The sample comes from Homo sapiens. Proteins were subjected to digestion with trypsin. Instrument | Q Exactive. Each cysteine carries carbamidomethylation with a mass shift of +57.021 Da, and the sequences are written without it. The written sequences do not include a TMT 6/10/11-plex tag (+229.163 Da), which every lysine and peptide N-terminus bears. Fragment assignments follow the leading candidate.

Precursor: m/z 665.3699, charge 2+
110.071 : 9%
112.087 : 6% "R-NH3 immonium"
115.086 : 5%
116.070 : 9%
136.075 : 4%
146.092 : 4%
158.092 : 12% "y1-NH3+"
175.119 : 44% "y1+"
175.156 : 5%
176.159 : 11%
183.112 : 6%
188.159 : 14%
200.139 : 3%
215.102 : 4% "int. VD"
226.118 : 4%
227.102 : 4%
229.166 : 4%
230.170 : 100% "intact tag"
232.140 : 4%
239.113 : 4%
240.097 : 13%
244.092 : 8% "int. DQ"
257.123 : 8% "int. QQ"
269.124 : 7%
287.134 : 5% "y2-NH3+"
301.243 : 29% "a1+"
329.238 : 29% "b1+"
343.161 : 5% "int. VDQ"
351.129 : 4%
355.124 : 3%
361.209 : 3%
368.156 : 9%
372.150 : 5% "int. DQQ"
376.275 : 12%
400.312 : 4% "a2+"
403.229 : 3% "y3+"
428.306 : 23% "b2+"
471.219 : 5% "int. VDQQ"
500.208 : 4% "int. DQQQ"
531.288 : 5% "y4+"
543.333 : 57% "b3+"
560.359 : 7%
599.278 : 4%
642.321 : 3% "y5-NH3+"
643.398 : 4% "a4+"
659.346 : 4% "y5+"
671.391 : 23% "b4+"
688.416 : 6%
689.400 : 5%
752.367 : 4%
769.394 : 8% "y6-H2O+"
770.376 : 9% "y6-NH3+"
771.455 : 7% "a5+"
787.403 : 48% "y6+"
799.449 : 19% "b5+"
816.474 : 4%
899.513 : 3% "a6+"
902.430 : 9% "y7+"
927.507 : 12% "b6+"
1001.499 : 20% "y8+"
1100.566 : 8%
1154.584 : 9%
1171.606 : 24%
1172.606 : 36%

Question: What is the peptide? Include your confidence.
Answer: VVDQQQVER
Reliability: 99%

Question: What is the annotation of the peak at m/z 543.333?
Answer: m/z 543.333 is labelled b3+, which refers to the first 3 residues (VVD), charge 1+.

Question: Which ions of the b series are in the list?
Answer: b1, b2, b3, b4, b5 and b6.

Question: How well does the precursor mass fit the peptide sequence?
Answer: The m/z calculates to 665.3698, so the error is +0.1 ppm.